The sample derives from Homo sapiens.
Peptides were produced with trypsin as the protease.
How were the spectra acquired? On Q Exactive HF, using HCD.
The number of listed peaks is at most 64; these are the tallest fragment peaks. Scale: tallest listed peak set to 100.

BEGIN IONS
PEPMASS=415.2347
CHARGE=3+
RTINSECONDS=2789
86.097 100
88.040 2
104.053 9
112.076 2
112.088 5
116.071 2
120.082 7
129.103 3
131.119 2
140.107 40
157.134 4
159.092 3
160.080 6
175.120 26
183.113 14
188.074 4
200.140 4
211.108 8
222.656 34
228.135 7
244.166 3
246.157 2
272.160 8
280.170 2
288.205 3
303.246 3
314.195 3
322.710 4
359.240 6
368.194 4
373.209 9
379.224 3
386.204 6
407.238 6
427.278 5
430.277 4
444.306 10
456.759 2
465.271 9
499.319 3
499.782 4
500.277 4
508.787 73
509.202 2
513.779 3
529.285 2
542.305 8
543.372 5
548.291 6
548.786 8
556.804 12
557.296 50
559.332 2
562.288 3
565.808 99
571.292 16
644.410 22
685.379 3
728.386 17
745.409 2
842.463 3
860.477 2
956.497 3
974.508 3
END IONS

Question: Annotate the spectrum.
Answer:
86.097 → immonium L/I
88.040 → immonium D
112.088 → immonium R-NH3
159.092 → immonium W
175.120 → y(1)
200.140 → a(2)
211.108 → b(2)-NH3
222.656 → y(3)^2
228.135 → b(2)
244.166 → int(SK(+56.03)-CO)
272.160 → int(SK(+56.03))
280.170 → y(4)^2
314.195 → y(2)-NH3
368.194 → int(NSK(+56.03)-H2O)
373.209 → y(5)^2
386.204 → int(NSK(+56.03))
427.278 → y(3)-NH3
444.306 → y(3)
456.759 → y(6)-NH3^2
465.271 → y(6)^2
499.782 → y(7)-H2O^2
500.277 → y(7)-NH3^2
508.787 → y(7)^2
542.305 → y(4)-NH3
556.804 → y(8)-H2O^2
557.296 → y(8)-NH3^2
559.332 → y(4)
565.808 → y(8)^2
728.386 → y(5)-NH3
745.409 → y(5)

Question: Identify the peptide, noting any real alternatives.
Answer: LNSK(+56.03)WDLRR
Est. probability: 90%

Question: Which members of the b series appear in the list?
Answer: b2.

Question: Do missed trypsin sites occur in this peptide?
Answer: 1, on the C-terminal side of R8.

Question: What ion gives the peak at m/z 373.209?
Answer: The ion observed at m/z 373.209 is y(5)^2. It represents the last 5 residues (WDLRR), charge 2+.

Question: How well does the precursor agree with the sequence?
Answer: Calculation gives m/z 415.2350, hence an error of -0.8 ppm.